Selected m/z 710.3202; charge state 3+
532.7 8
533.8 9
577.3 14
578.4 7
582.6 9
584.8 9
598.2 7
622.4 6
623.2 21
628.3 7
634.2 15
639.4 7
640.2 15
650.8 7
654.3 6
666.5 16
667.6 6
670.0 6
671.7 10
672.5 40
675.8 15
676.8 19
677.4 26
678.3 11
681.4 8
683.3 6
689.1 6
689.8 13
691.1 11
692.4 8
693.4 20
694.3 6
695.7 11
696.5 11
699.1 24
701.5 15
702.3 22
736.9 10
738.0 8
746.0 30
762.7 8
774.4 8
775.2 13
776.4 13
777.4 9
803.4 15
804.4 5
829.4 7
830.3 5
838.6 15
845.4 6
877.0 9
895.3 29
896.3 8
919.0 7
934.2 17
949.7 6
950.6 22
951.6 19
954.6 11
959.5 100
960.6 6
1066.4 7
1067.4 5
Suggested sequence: none found
Observed mass: 2127.939 Da

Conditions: Species sampled: Acidithiobacillus caldus. Recorded for this sample: strain: DSM 8584; genome: GCF_000175575.2; setting: axenic continuous culture, 38 °C; medium: Mackintosh basal salt medium with 5 mM potassium tetrathionate, pH 2.0. Digest: trypsin. Measured on LTQ Orbitrap Elite (CID). MS2 resolution: low (0.5 m/z tolerance).